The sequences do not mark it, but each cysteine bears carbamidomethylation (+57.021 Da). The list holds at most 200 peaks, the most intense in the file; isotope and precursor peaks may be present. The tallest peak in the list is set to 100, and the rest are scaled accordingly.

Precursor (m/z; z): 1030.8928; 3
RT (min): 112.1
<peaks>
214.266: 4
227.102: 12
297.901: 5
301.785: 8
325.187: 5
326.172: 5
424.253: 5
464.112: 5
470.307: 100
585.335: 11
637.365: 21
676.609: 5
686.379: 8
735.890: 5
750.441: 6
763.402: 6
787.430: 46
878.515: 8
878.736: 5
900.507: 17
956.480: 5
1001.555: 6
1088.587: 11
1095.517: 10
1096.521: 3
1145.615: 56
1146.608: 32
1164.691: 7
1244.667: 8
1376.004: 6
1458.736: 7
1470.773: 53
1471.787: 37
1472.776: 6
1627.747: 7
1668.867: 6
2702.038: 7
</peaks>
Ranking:
1) AGIPAGVVNVITALENTPEVGSTLTTDPVVR (90%)
Molecular formula: C135H228N36O46; Mass error: -1.4 ppm; Share of listed intensity explained: 72%; Neutral mass: 3089.657 Da; Residues the ladder does not order: A1-V10, I11-T17, P18-E19, P28-R31
Assigned peaks: 470.31 (y4), 1145.62 (y11), 1470.77 (y14), 787.43 (y7), 1471.79 (y14 iso1), 900.51 (y8), 227.10 (internal PE), 585.34 (y5), 1088.59 (y10), 686.38 (y6), 878.52 (b10), 1244.67 (y12), 1001.56 (y9), 1668.87 (y16-NH3), 735.89 (y14^2), 325.19 (internal PAGV), 424.25 (internal PAGVV), 326.17 (internal PEV)

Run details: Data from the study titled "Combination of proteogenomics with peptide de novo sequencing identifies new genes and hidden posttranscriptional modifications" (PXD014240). Source organism: Sordaria macrospora. Sample details: strain: R19027 (wild type); genotype: wild type; genome: PRJNA391581; material: mycelium; time: 7 days; medium: BMM liquid medium; method: trypsin digestion, pH 8. Digestion: trypsin.